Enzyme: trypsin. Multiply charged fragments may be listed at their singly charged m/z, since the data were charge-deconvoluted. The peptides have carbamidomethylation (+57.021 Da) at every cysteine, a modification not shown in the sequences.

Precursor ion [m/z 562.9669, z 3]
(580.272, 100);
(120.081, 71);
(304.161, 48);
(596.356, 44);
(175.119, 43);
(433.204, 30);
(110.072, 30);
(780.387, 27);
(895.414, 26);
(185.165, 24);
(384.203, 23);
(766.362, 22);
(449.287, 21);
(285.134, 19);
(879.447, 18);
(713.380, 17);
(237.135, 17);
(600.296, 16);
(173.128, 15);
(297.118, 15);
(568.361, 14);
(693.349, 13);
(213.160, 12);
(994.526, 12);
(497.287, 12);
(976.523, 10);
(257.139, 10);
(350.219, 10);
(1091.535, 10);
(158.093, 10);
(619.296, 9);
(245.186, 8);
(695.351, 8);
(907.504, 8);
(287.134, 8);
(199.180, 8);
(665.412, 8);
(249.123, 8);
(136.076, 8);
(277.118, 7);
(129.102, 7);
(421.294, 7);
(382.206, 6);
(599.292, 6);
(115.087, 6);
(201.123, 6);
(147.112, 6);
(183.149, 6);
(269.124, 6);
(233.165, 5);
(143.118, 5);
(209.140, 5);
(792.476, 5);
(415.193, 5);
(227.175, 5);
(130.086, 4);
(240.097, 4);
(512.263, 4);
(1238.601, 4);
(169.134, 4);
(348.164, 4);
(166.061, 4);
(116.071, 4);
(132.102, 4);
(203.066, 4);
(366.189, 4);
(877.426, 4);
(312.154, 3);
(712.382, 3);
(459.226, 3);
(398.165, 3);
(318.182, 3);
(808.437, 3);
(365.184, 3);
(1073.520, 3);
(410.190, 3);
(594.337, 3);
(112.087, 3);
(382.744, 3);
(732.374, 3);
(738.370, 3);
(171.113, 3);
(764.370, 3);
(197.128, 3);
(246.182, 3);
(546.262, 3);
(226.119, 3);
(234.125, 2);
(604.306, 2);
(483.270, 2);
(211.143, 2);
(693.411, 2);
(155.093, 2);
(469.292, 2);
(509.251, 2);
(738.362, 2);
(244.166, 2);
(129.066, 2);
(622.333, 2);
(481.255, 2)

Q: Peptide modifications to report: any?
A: No modification to report.

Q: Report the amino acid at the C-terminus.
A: Arginine [R].

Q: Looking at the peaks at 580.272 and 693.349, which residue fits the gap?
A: The gap equals 113.077 and corresponds to leucine or isoleucine (L/I), which has a residue mass of 113.084.

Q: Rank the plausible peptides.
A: VLVHFPVDSLFEER (prob. 99%)

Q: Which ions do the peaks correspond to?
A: 580.272 (y4); 120.081 (imm. F); 304.161 (y2); 596.356 (b5); 175.119 (y1); 433.204 (y3); 110.072 (imm. H); 780.387 (y6); 895.414 (y7); 185.165 (a2); 384.203 (VHF internal); 449.287 (b4); 285.134 (HF internal); 237.135 (VH internal); 173.128 (SL-CO internal); 568.361 (a5); 693.349 (y5); 213.160 (b2); 994.526 (b9); 497.287 (LVHF internal); 976.523 (b9-H2O); 257.139 (HF-CO internal); 350.219 (LVH internal); 1091.535 (y9); 158.093 (y1-NH3); 907.504 (b8); 287.134 (y2-NH3); 665.412 (a6); 249.123 (FE-CO internal); 277.118 (FE internal); 421.294 (a4); 201.123 (SL internal); 209.140 (VH-CO internal); 792.476 (b7); 415.193 (y3-H2O); 1238.601 (y10); 169.134 (PV-CO internal); 203.066 (DS internal); 312.154 (PVD internal); 459.226 (y11+++); 1073.520 (y9-H2O); 112.087 (imm. R-NH3); 197.128 (PV internal); 693.411 (b6); 481.255 (VHFP internal)